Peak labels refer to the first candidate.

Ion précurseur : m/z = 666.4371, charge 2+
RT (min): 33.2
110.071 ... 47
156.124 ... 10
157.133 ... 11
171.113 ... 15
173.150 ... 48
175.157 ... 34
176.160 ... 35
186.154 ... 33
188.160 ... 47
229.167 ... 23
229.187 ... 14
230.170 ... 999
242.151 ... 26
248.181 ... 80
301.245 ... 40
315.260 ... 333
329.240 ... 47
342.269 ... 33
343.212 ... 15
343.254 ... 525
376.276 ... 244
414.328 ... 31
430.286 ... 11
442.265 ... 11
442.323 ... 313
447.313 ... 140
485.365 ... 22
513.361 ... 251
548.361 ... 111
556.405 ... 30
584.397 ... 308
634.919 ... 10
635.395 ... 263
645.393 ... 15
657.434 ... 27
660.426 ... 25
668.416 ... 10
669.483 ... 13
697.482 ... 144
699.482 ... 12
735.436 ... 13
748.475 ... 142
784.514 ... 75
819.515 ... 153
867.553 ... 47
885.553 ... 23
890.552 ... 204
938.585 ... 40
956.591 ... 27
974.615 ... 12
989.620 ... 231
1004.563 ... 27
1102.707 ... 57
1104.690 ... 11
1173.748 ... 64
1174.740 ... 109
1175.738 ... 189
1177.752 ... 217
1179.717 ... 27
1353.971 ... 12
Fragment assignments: 376.276 y(1); 447.313 y(2); 548.361 y(3); 635.395 y(4); 748.475 y(5); 819.515 y(6); 890.552 y(7); 989.620 y(8); 343.254 b(1); 442.323 b(2); 513.361 b(3); 584.397 b(4); 697.482 b(5); 784.514 b(6); 885.553 b(7); 956.591 b(8); 430.286 y(2)-NH3; 867.553 b(7)-H2O; 938.585 b(8)-H2O; 315.260 a(1); 414.328 a(2); 485.365 a(3); 556.405 a(4); 669.483 a(5); 657.434 prec-H2O²⁺; 171.113 internal VA; 242.151 internal VAA; 230.170 whole tag
Possible identities:
1. (tmt)-IVAALSTAK(tmt) (prob. 99%)
Modifications: a TMT 6/10/11-plex tag on the N-terminus and a TMT 6/10/11-plex tag on K9 | Error: +0.5 ppm | Share of listed intensity explained: 78% | Bonds covered: 8 of 8 | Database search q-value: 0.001 | Protein: Proteoglycan 4 (PRG4, Q92954) | Taxon: Homo sapiens | Termini: one end was not made by the enzyme | Stretches of unproven order: none

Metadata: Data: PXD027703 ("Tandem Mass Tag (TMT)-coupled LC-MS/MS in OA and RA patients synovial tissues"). The sample was sourced from Homo sapiens. The sample: run type: fraction series; material: synovial tissue; mixed groups: rheumatoid arthritis pools and osteoarthritis pools; extract: high pH reversed-phase peptide fraction. Protein digestion was performed with trypsin. Fragmentation was carried out by HCD, with Q Exactive as the instrument.